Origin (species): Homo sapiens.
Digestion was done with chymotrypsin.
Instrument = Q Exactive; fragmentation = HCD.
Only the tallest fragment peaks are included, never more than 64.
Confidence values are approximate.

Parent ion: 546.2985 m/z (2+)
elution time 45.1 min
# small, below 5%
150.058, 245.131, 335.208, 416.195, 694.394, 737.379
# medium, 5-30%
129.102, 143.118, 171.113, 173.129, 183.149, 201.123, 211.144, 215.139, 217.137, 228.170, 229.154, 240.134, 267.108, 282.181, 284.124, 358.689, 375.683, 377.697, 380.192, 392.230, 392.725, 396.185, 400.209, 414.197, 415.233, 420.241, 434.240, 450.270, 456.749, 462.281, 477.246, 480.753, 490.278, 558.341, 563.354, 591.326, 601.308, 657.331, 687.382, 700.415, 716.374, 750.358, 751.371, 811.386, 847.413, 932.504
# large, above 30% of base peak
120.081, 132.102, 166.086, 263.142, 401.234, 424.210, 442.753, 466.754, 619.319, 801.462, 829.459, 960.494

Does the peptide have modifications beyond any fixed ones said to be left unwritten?
Yes. Modification(s): cyclisation to pyroglutamate on the N-terminus.

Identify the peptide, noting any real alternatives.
{"[Gln->pyro-Glu]-QKIHEPIML": "very strong, 99%"}

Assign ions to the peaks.
- 132.10: y1
- 240.13: b2
- 245.13: y2-H2O
- 263.14: y2
- 335.21: b3-H2O
- 358.69: b6 2+
- 380.19: internal-IHE
- 415.23: b7 2+
- 462.28: a4
- 477.25: internal-IHEP
- 480.75: b8 2+
- 490.28: b4
- 591.33: a5
- 601.31: b5-H2O
- 619.32: b5
- 716.37: b6
- 801.46: a7
- 829.46: b7
- 932.50: a8
- 960.49: b8

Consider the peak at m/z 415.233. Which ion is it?
Ion: b7 2+. m/z: 415.233. Corresponds to the first 7 residues (QKIHEPI), charge 2+.

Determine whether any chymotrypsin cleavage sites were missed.
None present.

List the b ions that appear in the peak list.
b2, b4, b5, b6, b7 and b8.